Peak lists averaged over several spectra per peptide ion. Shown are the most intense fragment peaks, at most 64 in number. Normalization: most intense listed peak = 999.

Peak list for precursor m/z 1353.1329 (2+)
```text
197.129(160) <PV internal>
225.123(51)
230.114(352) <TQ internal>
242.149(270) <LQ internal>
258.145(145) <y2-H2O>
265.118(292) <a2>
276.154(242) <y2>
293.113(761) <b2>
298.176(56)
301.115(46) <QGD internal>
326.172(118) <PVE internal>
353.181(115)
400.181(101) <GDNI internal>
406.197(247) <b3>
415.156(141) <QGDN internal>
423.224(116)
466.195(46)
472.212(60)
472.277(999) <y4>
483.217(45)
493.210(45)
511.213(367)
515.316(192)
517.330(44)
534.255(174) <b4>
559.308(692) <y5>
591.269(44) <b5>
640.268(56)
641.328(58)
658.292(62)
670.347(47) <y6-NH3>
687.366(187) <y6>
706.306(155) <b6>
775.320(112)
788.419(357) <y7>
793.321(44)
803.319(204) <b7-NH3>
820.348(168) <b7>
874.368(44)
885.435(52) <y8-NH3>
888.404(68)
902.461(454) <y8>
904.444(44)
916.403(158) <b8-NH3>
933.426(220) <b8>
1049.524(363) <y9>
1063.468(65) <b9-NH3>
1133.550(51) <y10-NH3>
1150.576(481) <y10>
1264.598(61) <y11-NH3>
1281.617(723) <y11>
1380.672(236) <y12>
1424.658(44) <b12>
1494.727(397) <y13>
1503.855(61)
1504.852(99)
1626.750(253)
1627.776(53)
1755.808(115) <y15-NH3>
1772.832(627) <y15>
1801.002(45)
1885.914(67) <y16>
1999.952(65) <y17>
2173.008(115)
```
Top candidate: YELQGDNIFMNVMTFNTQSPVEK
Estimated probability: 0.99
Could also be: n/a
Modified residues: none; Intensity explained: 82%; Bonds covered: 18 of 22

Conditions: Source species: Escherichia coli. Precursor fragmentation: HCD.